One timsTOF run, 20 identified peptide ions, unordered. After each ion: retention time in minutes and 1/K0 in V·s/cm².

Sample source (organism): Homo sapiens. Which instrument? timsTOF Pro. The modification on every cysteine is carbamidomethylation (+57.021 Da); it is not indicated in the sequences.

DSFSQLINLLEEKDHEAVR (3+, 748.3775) RT 85.3 min; 1/K0 = 0.963
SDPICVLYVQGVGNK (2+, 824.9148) RT 66.8 min; 1/K0 = 1.057
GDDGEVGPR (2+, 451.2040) RT 12.4 min; 1/K0 = 0.781
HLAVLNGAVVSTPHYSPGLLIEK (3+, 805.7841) RT 68.2 min; 1/K0 = 1.073
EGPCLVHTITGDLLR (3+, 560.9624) RT 69.2 min; 1/K0 = 0.817
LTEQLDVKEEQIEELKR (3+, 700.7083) RT 48.3 min; 1/K0 = 0.964
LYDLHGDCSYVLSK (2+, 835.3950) RT 50.2 min; 1/K0 = 1.084
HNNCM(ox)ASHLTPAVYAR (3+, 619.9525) RT 26.9 min; 1/K0 = 0.899
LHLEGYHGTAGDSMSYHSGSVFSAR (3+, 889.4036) RT 46.7 min; 1/K0 = 1.056
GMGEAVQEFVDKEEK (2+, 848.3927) RT 56.4 min; 1/K0 = 1.143
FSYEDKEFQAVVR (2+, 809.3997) RT 52.2 min; 1/K0 = 1.092
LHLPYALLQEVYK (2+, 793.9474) RT 78.5 min; 1/K0 = 1.082
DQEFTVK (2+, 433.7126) RT 28.9 min; 1/K0 = 0.779
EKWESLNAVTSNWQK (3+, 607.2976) RT 56.1 min; 1/K0 = 0.826
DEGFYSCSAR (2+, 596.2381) RT 32.2 min; 1/K0 = 0.896
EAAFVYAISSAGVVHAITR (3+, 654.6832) RT 76.9 min; 1/K0 = 0.989
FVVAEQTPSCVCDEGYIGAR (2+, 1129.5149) RT 59.5 min; 1/K0 = 1.204
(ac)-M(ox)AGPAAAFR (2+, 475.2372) RT 39.0 min; 1/K0 = 0.814
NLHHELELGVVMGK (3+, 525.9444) RT 47.0 min; 1/K0 = 0.830
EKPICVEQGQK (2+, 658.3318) RT 17.6 min; 1/K0 = 0.935